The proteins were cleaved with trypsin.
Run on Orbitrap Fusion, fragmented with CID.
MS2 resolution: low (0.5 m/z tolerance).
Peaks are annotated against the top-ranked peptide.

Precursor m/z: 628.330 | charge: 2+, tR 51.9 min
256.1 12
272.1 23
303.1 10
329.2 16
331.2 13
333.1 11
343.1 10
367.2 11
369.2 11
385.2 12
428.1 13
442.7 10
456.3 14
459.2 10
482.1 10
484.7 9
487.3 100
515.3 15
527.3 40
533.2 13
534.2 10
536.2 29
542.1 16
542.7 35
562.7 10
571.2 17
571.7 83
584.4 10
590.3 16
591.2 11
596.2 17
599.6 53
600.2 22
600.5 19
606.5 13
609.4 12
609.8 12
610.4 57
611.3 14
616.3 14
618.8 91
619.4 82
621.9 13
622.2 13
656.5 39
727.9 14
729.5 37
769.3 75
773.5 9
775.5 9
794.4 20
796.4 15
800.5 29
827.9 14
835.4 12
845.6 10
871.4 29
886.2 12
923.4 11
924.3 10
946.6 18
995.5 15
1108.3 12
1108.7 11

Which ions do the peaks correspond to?
| m/z | ion |
|---|---|
| 303.1 | y3 |
| 487.3 | y5 |
| 600.2 | y6 |
| 729.5 | y7 |
| 800.5 | y8 |
| 871.4 | y9 |
| 571.7 | y12++ |
| 256.1 | b3 |
| 385.2 | b4 |
| 456.3 | b5 |
| 527.3 | b6 |
| 656.5 | b7 |
| 769.3 | b8 |
| 367.2 | b4-H2O |
| 618.8 | precursor-H2O++ |

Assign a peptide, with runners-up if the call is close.
LAAEAAELPSGAR, 0.99

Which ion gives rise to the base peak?
What appears at m/z 487.3 is y5, namely the last 5 residues (PSGAR), charge 1+.